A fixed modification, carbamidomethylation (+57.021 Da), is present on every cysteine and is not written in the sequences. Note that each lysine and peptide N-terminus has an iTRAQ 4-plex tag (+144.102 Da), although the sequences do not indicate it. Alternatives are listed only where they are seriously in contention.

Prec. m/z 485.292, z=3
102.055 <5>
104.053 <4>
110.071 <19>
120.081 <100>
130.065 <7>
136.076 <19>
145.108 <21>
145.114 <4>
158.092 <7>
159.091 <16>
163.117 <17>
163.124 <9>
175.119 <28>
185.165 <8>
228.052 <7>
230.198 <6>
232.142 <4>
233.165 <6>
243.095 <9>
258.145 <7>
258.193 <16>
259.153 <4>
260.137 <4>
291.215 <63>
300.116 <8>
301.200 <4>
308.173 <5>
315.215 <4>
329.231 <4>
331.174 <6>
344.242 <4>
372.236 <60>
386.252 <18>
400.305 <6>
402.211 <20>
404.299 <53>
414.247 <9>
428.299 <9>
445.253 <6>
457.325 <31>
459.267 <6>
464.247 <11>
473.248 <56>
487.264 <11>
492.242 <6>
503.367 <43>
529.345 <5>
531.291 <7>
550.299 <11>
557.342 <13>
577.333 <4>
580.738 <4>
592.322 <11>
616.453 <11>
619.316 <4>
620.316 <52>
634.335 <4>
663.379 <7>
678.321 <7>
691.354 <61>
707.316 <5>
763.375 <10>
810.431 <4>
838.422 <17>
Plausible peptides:
1) GEAAFAFIVLK - 0.99
Theoretical neutral mass: 1452.8584 Da; Cleavages seen: 9 of 10; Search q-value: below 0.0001; Protein: Acetyl-coenzyme A synthetase 2-like, mitochondrial (Acss1, Q99NB1); Location: 582-592; Observed mass: 1452.854 Da; Order not shown by the fragments: G1-E2
Annotated peaks:
102.055: imm(E)
120.081: imm(F)
145.108: intact tag
291.215: y1
331.174: b2
402.211: b3
404.299: y2
445.253: a4
473.248: b4
503.367: y3
592.322: a5
616.453: y4
620.316: b5
691.354: b6
810.431: a7
838.422: b7

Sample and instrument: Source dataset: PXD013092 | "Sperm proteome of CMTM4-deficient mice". Species sampled: Mus musculus. Sample details: material: sperm; itraq mix: Cmtm4 knockout and wild type. For digestion, trypsin was used. Analysis was carried out on Q Exactive.